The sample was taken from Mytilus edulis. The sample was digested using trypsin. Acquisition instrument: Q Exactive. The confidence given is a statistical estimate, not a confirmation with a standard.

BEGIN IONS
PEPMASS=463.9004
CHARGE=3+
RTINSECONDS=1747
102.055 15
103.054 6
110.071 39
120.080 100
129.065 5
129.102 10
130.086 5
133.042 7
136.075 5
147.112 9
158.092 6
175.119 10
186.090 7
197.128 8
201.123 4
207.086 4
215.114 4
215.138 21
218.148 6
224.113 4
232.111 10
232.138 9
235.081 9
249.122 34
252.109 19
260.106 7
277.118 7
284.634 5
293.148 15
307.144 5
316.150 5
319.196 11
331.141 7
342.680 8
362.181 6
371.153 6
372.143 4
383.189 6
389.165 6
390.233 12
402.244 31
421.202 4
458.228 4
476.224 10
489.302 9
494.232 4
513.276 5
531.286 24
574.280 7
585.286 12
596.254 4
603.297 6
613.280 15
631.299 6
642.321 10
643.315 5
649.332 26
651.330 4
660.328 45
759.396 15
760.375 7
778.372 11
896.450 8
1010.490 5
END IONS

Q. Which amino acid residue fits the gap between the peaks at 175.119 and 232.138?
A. Gap of 57.019 observed, consistent with residue mass 57.021 for glycine (G).

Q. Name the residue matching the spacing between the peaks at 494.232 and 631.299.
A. Peak-to-peak difference 137.067; matches histidine (H), residue mass 137.059.

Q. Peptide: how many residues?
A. It has 12 residues.

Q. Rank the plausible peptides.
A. ELHNHVEEGLGR (99%)

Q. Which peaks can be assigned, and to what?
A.
* 175.119 = y1
* 232.138 = y2
* 402.244 = y4
* 531.286 = y5
* 660.328 = y6
* 759.396 = y7
* 896.450 = y8
* 1010.490 = y9
* 574.280 = y10++
* 383.189 = y10+++
* 494.232 = b4
* 631.299 = b5
* 316.150 = b5++
* 158.092 = y1-NH3
* 215.114 = y2-NH3
* 513.276 = y5-H2O
* 642.321 = y6-H2O
* 362.181 = b3-H2O
* 476.224 = b4-H2O
* 613.280 = b5-H2O
* 307.144 = b5-H2O++
* 421.202 = b7-H2O++
* 102.055 = a1
* 215.138 = a2
* 603.297 = a5
* 458.228 = precursor-NH3+++
* 224.113 = internal HN-CO
* 252.109 = internal HN
* 389.165 = internal HNH
* 110.071 = imm H